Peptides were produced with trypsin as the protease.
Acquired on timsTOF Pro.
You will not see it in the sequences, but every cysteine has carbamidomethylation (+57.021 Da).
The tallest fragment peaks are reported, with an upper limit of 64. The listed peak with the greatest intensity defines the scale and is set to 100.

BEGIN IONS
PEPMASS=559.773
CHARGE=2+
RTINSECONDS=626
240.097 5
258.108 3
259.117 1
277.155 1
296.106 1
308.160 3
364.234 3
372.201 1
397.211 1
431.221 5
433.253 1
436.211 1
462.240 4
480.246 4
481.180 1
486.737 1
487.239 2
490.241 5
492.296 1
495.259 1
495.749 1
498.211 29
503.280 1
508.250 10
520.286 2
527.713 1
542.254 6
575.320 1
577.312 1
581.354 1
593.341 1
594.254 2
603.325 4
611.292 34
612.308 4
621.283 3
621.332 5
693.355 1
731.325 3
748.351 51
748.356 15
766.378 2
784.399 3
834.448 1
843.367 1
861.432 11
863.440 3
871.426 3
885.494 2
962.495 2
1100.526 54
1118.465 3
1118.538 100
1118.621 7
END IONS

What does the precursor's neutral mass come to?
The calculation (m/z − 1.00728) × 2 returns 1117.531 Da.

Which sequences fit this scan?
EQIHIYCR
Certainty: 99%

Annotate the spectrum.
{"240.097": "b2-H2O", "258.108": "b2", "364.234": "int(IHI)", "431.221": "y6 2+", "481.180": "y3-NH3", "486.737": "y7-NH3 2+", "490.241": "b4-H2O", "495.259": "y7 2+", "498.211": "y3", "508.250": "b4", "593.341": "a5", "603.325": "b5-H2O", "611.292": "y4", "621.332": "b5", "731.325": "y5-NH3", "748.356": "y5", "766.378": "b6-H2O", "784.399": "b6", "861.432": "y6", "1118.538": "p"}